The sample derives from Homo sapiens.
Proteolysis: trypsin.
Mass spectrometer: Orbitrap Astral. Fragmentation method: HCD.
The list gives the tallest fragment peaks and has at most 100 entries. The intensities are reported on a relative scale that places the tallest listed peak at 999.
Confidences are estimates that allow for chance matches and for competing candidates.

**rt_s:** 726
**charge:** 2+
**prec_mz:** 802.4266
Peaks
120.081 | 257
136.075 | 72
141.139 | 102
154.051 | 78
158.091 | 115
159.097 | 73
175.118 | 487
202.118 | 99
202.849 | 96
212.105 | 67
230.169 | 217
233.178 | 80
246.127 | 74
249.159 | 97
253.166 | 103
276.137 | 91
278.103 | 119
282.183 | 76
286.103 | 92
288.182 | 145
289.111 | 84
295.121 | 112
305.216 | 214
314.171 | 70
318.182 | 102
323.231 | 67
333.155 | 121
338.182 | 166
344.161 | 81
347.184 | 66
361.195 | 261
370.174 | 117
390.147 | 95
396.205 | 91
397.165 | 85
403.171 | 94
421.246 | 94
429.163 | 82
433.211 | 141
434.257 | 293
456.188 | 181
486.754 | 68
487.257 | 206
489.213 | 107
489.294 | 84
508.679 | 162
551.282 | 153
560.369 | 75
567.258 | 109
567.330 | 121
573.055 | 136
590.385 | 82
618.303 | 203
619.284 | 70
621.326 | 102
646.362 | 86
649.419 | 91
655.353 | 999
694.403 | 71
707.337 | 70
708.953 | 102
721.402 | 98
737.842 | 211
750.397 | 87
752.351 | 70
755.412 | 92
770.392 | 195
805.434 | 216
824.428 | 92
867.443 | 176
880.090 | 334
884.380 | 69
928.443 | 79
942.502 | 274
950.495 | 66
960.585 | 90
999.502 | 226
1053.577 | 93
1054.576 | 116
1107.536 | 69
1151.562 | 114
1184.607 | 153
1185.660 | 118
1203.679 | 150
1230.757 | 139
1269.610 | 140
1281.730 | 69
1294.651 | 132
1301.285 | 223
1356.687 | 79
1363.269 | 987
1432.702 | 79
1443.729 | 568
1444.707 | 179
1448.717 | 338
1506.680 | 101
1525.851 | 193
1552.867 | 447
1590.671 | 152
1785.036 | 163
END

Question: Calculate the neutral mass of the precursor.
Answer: 1602.839 Da, from (m/z − 1.00728) × 2.

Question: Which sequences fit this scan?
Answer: (+304.21)-DMVALDGFIYR
ID confidence: 0.99

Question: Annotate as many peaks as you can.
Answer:
m/z 120.08: immonium F
m/z 136.08: immonium Y
m/z 158.09: y1-NH3
m/z 175.12: y1
m/z 305.22: whole tag
m/z 338.18: y2
m/z 551.28: b2
m/z 655.35: y5
m/z 770.39: y6
m/z 1053.58: y9
m/z 1054.58: y9 iso1
m/z 1184.61: y10

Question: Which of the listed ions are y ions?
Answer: y1, y2, y5, y6, y9 and y10.

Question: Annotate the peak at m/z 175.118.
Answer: m/z: 175.118 | Ion: y1 | Description: the last residue (R), charge 1+

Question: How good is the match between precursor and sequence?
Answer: The calculated m/z comes out at 802.4273, for an error of -0.9 ppm.